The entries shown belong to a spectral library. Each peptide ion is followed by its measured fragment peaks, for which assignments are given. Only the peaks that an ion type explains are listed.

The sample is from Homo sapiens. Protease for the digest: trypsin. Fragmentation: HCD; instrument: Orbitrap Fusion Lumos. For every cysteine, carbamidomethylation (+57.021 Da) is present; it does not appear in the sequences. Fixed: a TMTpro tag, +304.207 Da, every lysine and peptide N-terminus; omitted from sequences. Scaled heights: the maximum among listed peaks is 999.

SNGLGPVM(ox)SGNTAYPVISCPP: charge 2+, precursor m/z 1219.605
116.071 82 y1
213.123 999 y2
310.212 72 internal-PVI
373.155 59 y3
392.246 58 b1
506.291 55 b2
648.399 49 a4
676.396 159 b4
733.418 128 b5
929.540 176 b7
1076.572 45 b8
1669.819 60 b14
1670.822 113 b14 isotope
1671.826 131 b14 2nd isotope
Match confidence: high

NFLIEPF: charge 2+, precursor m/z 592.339
120.081 72 immonium F
166.086 132 y1
243.134 16 internal-IE
263.139 999 y2
305.215 16 tag ion
374.172 15 y3-H2O
391.263 11 a1
419.258 175 b1
538.332 104 a2
566.327 577 b2
651.416 123 a3
662.383 11 b3-NH3
679.410 749 b3
764.499 62 a4
775.468 11 b4-NH3
792.494 344 b4
893.542 45 a5
904.510 12 b5-NH3
921.536 256 b5
Match confidence: high

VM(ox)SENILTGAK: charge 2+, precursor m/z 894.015
305.214 84 tag ion
376.288 185 a1
404.283 188 b1
451.320 133 y1
487.322 29 b2-CH4SO
522.358 64 y2
551.318 47 b2
579.379 213 y3
680.427 199 y4
703.396 27 b4-CH4SO
767.392 38 b4
793.510 171 y5
817.438 85 b5-CH4SO
862.016 999 parent-CH4SO^2+
881.436 77 b5
885.012 24 parent-H2O^2+
906.594 48 y6
930.522 129 b6-CH4SO
966.524 31 a6
994.521 92 b6
1020.637 49 y7
1043.604 105 b7-CH4SO
1107.604 63 b7
1144.653 61 b8-CH4SO
1149.682 35 y8
1201.677 28 b9-CH4SO
1208.651 45 b8
1236.709 41 y9
1272.714 42 b10-CH4SO
1319.748 102 y10-CH4SO
1336.711 46 b10
1383.746 34 y10
Match confidence: high